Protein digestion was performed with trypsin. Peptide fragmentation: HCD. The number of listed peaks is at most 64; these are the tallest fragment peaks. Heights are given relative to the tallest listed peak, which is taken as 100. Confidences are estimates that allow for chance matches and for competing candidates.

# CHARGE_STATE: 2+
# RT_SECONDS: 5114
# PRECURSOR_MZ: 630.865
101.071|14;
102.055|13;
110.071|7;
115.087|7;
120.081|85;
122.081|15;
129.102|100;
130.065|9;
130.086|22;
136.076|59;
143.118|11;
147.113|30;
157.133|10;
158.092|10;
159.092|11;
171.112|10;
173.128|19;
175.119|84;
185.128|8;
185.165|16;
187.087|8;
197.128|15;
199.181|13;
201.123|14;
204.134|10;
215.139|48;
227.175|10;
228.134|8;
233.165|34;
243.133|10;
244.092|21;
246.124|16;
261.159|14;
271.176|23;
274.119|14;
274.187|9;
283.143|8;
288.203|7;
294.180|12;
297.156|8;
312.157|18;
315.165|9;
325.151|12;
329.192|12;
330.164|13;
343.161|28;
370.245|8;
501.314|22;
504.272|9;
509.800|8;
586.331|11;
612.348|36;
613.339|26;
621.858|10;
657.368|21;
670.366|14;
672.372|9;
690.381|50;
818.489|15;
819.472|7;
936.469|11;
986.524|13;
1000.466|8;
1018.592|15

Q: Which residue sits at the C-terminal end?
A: Lysine, written K.

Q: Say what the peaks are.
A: 147.113 = y(1) +K, 294.180 = y(2) +F, 690.381 = y(6), 1018.592 = y(9) +SIK, 509.800 = y(9)²⁺, 243.133 = b(2) +EI, 330.164 = b(3) +S, 129.102 = y(1)-H2O, 130.086 = y(1)-NH3, 672.372 = y(6)-H2O, 312.157 = b(3)-H2O, 102.055 = a(1), 215.139 = a(2), 621.858 = precursor-H2O²⁺, 120.081 = immonium F

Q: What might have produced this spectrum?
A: EISIKPGELFK
Match confidence: near certain, 99%

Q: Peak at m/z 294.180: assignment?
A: Assignment for m/z 294.180: y(2), i.e. the last 2 residues (FK), charge 1+.

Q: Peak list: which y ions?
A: y1, y2, y6 and y9.